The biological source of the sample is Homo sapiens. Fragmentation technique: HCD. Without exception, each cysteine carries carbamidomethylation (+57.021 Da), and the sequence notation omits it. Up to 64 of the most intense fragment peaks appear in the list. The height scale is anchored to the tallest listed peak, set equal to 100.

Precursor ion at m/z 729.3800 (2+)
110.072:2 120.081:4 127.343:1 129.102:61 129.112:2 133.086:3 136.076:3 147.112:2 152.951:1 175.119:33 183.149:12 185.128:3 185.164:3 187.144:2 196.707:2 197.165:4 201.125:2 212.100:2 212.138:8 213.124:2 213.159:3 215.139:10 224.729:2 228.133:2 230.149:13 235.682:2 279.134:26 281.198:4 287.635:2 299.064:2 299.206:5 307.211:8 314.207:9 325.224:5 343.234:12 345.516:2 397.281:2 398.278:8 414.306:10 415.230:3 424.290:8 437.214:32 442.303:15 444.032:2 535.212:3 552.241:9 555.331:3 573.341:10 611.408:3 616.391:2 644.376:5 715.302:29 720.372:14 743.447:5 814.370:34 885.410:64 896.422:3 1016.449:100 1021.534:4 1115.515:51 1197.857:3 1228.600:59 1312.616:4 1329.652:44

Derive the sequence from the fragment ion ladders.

The precursor's neutral mass is 1456.745 Da, given m/z 729.3800 and charge 2+.

Starting from water plus a proton (19.018), the y series reads from the C-terminus:
y1 175.119: +156.101 = R
y3 437.214: +262.095 = possibly D + F, or M + M (order not shown)
y4 552.241: +115.027 = D
y5 715.302: +163.061 = Y
y6 814.370: +99.068 = V
y7 885.410: +71.040 = A
y8 1016.449: +131.039 = M
y9 1115.515: +99.066 = V
y10 1228.600: +113.085 = L/I
y11 1329.652: +101.052 = T
Last y ion to whole peptide (MH+): 128.10 = K

Reading the b ions from the N-terminus, with a proton (1.007) as the start:
b2 230.149: +229.142 = possibly K + T (order not shown)
b3 343.234: +113.085 = L/I
b4 442.303: +99.069 = V
b5 573.341: +131.038 = M
b6 644.376: +71.035 = A
b7 743.447: +99.071 = V
b9 1021.534: +278.087 = possibly D + Y, or M + M(+15.99) (order not shown)
MH+ - H2O - last b ion: 418.21 = an unresolved gap

The steps fix KTLVMAVYD(262.095 Da)R, where a mass stands for residues that they leave open. L stands for leucine or isoleucine, which have the same mass.

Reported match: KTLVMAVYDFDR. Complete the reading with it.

- FD: calculated 262.095, observed 262.095
The peptide's calculated mass is 1456.738 Da.

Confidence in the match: 0.99
Identified fragments: imm. F 120.081, imm. R 129.112, imm. Y 136.076, y1 175.119, internal LV-CO 185.164, internal TL-CO 187.144, b2-H2O 212.138, b2-NH3 213.124, internal LV 213.159, internal TL 215.139, b2 230.149, internal TLV 314.207, b3-H2O 325.224, b3 343.234, a4 414.306, b4-H2O 424.290, y3 437.214, b4 442.303, y4-NH3 535.212, y4 552.241, b5-H2O 555.331, b5 573.341, b6 644.376, y5 715.302, precursor-H2O++ 720.372, b7 743.447, y6 814.370, y7 885.410, y8 1016.449, b9 1021.534, y9 1115.515, y10 1228.600, y11-NH3 1312.616, y11 1329.652